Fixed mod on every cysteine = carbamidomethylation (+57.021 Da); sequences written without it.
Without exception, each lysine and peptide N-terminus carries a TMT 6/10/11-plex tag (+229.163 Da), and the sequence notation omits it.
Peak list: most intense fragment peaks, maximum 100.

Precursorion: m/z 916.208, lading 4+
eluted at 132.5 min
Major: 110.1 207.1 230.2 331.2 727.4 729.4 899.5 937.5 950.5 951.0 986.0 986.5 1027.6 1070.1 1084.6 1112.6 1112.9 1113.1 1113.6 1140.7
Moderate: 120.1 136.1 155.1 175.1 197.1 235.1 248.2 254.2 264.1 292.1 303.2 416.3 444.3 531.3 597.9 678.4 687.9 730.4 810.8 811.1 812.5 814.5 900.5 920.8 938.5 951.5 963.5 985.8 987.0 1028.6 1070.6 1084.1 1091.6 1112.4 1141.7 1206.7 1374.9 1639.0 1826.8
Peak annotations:
* 175.1 = y1
* 416.3 = y3
* 729.4 = y6
* 963.5 = y8
* 1091.6 = y9
* 331.2 = b1
* 444.3 = b2
* 531.3 = b3
* 678.4 = b4
* 937.5 = b7
* 950.5 = b15^2
* 986.0 = b16^2
* 1084.1 = b18^2
* 1112.6 = b19^2
* 1639.0 = b13-NH3
* 303.2 = a1
* 110.1 = H immonium
* 120.1 = F immonium
* 136.1 = Y immonium
* 730.4 = y6+i
* 938.5 = b7+i
Peptide candidates:
* TLSFGSDLNYATREDAPVGPHLQSM[Oxidation]PSEQIR 0.90
Theoretical neutral mass: 3660.8045 Da | Explained intensity: 39% | Source protein: Eukaryotic translation initiation factor 3 subunit A (Eif3a, P23116) | Neutral mass: 3660.803 Da | Order not fixed by the main ion series: G5-D7, L8-D15, P17-V18, P20-L22, S24-M25, P26-E28, Q29-I30

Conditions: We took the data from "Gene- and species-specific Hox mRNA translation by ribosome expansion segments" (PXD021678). The sample is from Mus musculus. The sample: strain: FVB; material: embryo lysate; time: embryonic day 11.5; extract: 4xS1m aptamer RNA pulldown, RNase A eluate. Protein cleavage by trypsin. Mass spectrometer: LTQ Orbitrap Elite. Fragmentation method: HCD. Low-resolution MS/MS; allow 0.5 m/z on fragment masses.